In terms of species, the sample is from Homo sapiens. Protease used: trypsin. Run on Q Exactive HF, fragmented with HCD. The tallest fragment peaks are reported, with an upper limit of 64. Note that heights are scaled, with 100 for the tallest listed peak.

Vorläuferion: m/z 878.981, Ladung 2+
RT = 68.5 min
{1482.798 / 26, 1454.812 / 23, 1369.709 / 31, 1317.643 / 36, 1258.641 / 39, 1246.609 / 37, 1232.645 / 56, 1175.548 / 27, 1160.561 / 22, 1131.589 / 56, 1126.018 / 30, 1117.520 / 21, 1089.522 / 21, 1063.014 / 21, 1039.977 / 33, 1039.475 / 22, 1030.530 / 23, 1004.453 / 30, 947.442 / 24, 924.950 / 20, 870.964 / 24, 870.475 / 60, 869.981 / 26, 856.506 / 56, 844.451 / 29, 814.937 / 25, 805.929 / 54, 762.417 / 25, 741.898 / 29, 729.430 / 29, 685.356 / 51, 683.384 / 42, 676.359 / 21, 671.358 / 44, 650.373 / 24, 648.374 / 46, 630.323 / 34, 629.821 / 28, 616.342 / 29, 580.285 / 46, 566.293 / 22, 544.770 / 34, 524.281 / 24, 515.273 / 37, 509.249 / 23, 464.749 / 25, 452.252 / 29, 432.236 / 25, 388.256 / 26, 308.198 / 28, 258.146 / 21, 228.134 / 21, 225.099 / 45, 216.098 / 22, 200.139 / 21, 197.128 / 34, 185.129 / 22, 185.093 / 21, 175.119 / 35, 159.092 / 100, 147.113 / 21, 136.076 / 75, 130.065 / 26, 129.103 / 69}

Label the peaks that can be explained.
y1 (147.113); y3 (388.256); b2 (228.134); b7 (870.475); b9 (1131.589); b9++ (566.293); b10 (1232.645); b11 (1369.709); b11++ (685.356); b12 (1482.798); b12++ (741.898); b13++ (805.929); y1-H2O (129.103); y2-NH3 (258.146); b11-H2O++ (676.359); a2 (200.139); parent-H2O++ (869.981)

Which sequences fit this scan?
NLFERPLFNTHLQK (prob. 99%)

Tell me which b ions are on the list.
b2, b7, b9, b10, b11, b12 and b13.

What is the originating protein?
RecQ-like DNA helicase BLM (BLM, P54132), residues 485 to 498.

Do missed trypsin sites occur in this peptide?
No site was missed.